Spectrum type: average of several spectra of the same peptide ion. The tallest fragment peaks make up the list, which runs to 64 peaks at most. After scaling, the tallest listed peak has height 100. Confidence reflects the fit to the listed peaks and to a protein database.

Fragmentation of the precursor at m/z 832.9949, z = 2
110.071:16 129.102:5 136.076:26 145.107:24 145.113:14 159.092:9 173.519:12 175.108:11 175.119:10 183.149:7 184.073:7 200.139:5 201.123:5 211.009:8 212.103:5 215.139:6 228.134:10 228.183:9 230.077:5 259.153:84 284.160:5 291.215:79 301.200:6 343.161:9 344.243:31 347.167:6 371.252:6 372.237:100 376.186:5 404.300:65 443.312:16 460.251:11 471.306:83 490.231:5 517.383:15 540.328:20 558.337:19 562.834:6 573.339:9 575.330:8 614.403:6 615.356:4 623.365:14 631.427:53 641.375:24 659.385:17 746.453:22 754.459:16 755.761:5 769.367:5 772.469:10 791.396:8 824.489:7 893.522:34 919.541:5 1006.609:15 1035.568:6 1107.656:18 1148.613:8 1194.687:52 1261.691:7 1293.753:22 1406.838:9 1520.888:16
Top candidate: (+144.10)-NIVSTLFDNILK(+144.10) - very strong, 99%
PTMs: an iTRAQ 4-plex tag on the N-terminus and an iTRAQ 4-plex tag on K12; Formula: C71[13C]6H129N17[15N]2O21; Calculated mass: 1663.9752 Da; Intensity explained: 78%; Bonds covered: 11 of 11; Stretches of unproven order: none
Interpreted peaks: tag ion at 145.107; NI-CO internal at 200.139; TL internal at 215.139; NI internal at 228.134; DN internal at 230.077; b1 at 259.153; y1 at 291.215; DNI internal at 343.161; a2 at 344.243; b2 at 372.237; LFD internal at 376.186; y2 at 404.300; a3 at 443.312; b3 at 471.306; LFDN internal at 490.231; y3 at 517.383; b4-H2O at 540.328; b4 at 558.337; y4-NH3 at 614.403; y4 at 631.427; b5-H2O at 641.375; b5 at 659.385; y5 at 746.453; b6-H2O at 754.459; b6 at 772.469; precursor-NH3^2 at 824.489; y6 at 893.522; b7 at 919.541; y7 at 1006.609; y8 at 1107.656; b9 at 1148.613; y9 at 1194.687; b10 at 1261.691; y10 at 1293.753; y11 at 1406.838

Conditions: Origin (species): Plasmodium falciparum. The technique used to fragment the peptides was HCD.